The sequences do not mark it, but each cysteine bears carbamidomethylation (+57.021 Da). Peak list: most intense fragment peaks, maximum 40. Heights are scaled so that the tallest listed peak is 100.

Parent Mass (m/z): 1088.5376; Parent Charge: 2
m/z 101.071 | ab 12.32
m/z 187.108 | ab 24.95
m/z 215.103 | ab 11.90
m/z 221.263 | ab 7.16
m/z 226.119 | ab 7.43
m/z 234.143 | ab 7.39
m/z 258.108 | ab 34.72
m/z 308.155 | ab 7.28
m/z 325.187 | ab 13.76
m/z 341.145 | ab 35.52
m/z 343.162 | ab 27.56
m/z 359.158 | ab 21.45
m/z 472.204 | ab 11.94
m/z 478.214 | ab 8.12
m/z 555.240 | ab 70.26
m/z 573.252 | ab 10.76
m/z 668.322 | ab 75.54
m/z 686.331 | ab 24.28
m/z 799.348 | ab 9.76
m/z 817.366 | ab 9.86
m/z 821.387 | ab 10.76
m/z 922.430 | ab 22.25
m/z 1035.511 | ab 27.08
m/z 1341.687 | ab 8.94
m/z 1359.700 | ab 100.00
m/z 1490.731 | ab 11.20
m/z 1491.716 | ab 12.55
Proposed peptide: DVQETLMPQVLTTLEEDSK
Certainty: firm
PTMs: none
Molecular formula: C92H154N22O36S
Mass error: -0.5 ppm
Share of listed intensity explained: 94%
Backbone bonds with an ion: 11 of 18
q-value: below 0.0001
Protein's organism: Homo sapiens
Measured neutral mass: 2175.061 Da
Residues the ladder does not order: D1-V2, P8-V10, T13-E15, E16-D17, S18-K19
Fragment assignments: 234.143 y2, 478.214 y4, 821.387 y7, 922.430 y8, 1035.511 y9, 1359.700 y12, 1490.731 y13, 215.103 b2, 343.162 b3, 472.204 b4, 573.252 b5, 686.331 b6, 817.366 b7, 1341.687 y12-18, 555.240 b5-18, 668.322 b6-18, 187.108 a2, 226.119 int(PQ), 258.108 int(QE), 325.187 int(PQV), 341.145 int(QET-18), 359.158 int(QET), 101.071 Imm-Q

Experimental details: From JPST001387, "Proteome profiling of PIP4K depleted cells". This one is from Homo sapiens. Sample conditions: strain: U2OS; material: cells. For digestion, trypsin was used. Acquisition instrument: Q Exactive.